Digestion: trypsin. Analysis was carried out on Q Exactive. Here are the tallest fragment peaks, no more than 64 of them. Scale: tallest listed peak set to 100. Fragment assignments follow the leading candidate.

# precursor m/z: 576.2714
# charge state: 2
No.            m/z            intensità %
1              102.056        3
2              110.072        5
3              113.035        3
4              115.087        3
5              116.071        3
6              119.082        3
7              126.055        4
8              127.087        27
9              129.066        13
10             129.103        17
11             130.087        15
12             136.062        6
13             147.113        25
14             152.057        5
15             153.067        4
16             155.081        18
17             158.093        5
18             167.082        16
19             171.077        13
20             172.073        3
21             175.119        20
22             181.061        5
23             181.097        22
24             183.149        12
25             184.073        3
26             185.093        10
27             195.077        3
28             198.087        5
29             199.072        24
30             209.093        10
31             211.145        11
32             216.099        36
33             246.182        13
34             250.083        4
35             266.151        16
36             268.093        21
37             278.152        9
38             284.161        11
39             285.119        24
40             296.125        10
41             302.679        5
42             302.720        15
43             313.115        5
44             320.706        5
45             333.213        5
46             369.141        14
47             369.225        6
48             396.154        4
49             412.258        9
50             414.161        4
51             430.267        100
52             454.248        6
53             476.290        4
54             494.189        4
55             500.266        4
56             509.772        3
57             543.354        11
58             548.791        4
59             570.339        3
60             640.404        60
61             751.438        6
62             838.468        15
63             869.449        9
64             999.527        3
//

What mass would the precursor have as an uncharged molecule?
A neutral mass of 1150.528 Da follows from (m/z − 1.00728) × 2.

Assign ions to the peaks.
102.06 (immonium E) | 129.10 (y_1-H2O+) | 130.09 (y_1-NH3+) | 147.11 (y_1+) | 167.08 (PS-H2O internal) | 183.15 (PL-CO internal) | 185.09 (PS internal) | 198.09 (b_2-H2O+) | 199.07 (b_2-NH3+) | 211.15 (PL internal) | 216.10 (b_2+) | 246.18 (y_2+) | 266.15 (PSV-H2O internal) | 284.16 (PSV internal) | 285.12 (b_3-H3PO4+) | 320.71 (y_6++) | 333.21 (y_3+) | 412.26 (y_4-H2O+) | 414.16 (b_4-H3PO4+) | 430.27 (y_4+) | 543.35 (y_5+) | 640.40 (y_6+) | 751.44 (y_7-H2O+) | 838.47 (y_8-H3PO4+)

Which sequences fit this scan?
TNS[Phospho]EPLPSVK
Est. probability: 99%

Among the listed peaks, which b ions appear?
b2.

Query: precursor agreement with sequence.
The m/z calculates to 576.2708, so the error is +1.0 ppm.

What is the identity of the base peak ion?
The annotation at m/z 430.267 is y_4+, which stands for the last 4 residues (PSVK), charge 1+.

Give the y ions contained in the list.
y1, y2, y3, y4, y5 and y6.